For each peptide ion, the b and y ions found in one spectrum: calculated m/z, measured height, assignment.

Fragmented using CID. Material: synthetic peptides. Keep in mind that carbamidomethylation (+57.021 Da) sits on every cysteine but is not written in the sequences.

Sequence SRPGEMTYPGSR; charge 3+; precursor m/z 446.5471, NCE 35
171.100 → 0.01 b3^2
175.119 → 0.04 y1
199.611 → 0.01 b4^2
208.616 → 0.19 y4^2
244.140 → 0.04 b2
262.151 → 0.02 y2
290.148 → 0.09 y5^2
319.172 → 0.08 y3
329.652 → 0.04 b6^2
341.193 → 0.06 b3
380.176 → 0.23 b7^2
398.215 → 0.01 b4
406.192 → 0.03 y7^2
416.225 → 0.66 y4
461.708 → 1.00 b8^2
470.713 → 0.02 y8^2
499.224 → 0.06 y9^2
510.234 → 0.06 b9^2
527.257 → 0.02 b5
538.745 → 0.04 b10^2
547.750 → 0.13 y10^2
579.289 → 0.11 y5
582.261 → 0.01 b11^2
658.298 → 0.04 b6
680.336 → 0.05 y6
759.345 → 0.04 b7
922.409 → 0.07 b8

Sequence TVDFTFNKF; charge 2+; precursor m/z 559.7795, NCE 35
166.086 → 0.26 y1
201.123 → 0.26 b2
294.181 → 0.10 y2
316.150 → 0.16 b3
328.674 → 0.02 y5^2
402.208 → 0.02 y6^2
408.224 → 0.06 y3
459.721 → 0.11 y7^2
463.219 → 0.27 b4
477.240 → 0.77 b8^2
509.256 → 0.04 y8^2
564.266 → 0.02 b5
656.340 → 0.18 y5
711.335 → 0.03 b6
803.409 → 0.20 y6
825.378 → 0.10 b7
918.436 → 1.00 y7
953.473 → 0.55 b8

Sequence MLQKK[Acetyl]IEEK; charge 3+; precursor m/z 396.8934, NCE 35
147.113 → 0.01 y1
245.132 → 0.13 b2
276.155 → 0.06 y2
336.199 → 0.02 b5^2
344.697 → 0.02 y5^2
373.190 → 0.01 b3
405.198 → 0.02 y3
408.745 → 0.05 y6^2
457.262 → 0.03 b7^2
472.774 → 0.56 y7^2
518.282 → 0.04 y4
521.784 → 0.02 b8^2
529.316 → 1.00 y8^2
688.388 → 0.01 y5
816.483 → 0.01 y6